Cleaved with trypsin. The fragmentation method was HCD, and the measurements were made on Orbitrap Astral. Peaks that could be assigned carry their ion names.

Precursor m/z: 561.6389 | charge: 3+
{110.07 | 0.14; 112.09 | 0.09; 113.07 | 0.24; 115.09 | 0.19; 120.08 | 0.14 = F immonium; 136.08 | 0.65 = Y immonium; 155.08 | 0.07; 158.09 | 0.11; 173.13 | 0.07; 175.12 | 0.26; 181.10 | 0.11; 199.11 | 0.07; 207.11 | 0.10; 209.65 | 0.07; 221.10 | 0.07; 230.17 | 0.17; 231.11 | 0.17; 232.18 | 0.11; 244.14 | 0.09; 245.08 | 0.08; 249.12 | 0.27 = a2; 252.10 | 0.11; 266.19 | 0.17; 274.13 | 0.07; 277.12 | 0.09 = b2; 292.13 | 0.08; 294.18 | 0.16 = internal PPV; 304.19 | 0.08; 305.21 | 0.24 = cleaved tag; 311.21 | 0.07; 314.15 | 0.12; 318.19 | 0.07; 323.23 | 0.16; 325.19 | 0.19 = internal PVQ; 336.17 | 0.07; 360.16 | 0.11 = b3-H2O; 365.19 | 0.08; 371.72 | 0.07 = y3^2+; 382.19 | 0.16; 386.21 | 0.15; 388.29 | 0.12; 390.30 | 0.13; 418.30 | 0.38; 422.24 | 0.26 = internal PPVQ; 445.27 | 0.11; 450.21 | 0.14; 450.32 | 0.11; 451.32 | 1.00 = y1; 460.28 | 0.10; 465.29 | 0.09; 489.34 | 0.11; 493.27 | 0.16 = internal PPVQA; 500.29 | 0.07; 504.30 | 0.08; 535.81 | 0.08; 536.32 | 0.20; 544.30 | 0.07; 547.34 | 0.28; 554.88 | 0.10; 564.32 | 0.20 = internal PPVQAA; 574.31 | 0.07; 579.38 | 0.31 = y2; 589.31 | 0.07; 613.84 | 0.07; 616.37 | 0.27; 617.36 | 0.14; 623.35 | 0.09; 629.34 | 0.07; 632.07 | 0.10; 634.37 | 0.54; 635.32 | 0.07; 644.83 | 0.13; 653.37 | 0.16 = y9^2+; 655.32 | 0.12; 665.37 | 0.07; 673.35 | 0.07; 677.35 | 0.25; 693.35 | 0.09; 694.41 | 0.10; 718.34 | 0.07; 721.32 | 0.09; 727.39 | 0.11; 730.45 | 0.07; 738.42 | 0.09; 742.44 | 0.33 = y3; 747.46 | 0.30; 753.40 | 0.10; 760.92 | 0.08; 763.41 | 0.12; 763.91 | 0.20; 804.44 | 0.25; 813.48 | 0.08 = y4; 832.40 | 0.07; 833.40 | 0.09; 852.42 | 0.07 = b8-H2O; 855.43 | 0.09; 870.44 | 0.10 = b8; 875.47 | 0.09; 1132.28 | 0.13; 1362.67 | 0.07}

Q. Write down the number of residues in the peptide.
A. 12 residues in total.

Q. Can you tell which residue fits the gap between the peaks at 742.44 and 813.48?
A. Gap 71.04: alanine (A), residue mass 71.04.

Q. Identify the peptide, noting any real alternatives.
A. EFTPPVQAAYQK(tmtpro) [confident]

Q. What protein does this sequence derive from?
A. Hemoglobin subunit beta (HBB, P68871), residues 122 to 133.